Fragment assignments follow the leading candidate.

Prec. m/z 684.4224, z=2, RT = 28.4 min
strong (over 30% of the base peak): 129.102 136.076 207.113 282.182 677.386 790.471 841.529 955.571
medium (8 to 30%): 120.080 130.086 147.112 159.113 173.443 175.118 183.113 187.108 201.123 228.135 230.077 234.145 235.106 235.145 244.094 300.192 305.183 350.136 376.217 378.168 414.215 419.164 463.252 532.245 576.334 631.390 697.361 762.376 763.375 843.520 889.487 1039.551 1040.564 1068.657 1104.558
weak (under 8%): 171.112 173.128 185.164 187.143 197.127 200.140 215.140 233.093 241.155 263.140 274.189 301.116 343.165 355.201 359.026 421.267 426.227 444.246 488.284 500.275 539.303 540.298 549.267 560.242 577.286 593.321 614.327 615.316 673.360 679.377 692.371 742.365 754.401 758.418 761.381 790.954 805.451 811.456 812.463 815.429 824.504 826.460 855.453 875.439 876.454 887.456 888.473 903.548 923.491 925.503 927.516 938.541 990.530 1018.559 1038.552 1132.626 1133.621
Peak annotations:
mz,ion
175.118,y1
631.390,y5
841.529,y7
421.267,y7^2+
955.571,y8
1068.657,y9
201.123,b2
300.192,b3
824.504,y7-NH3
938.541,y8-NH3
183.113,b2-H2O
282.182,b3-H2O
173.128,a2
Candidates:
1) ISVLNPINTLKR [99%]
Modified residues: none; Formula: C61H110N18O17; Intensity explained: 21%; Protein match: Exodeoxyribonuclease 7 large subunit (xseA, Q8REN3); Position in protein: 346-357; Organism: Fusobacterium nucleatum; Observed mass: 1366.830 Da; Order taken from the database: I1-S2, P6-I7, N8-K11

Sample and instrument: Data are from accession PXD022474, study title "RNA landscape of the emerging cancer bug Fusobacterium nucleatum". This one is from Fusobacterium nucleatum subsp. nucleatum ATCC 23726. Sample details: strain: ATCC 23726. Digestion was done with trypsin. The instrument was Orbitrap Fusion, and the fragmentation method was HCD.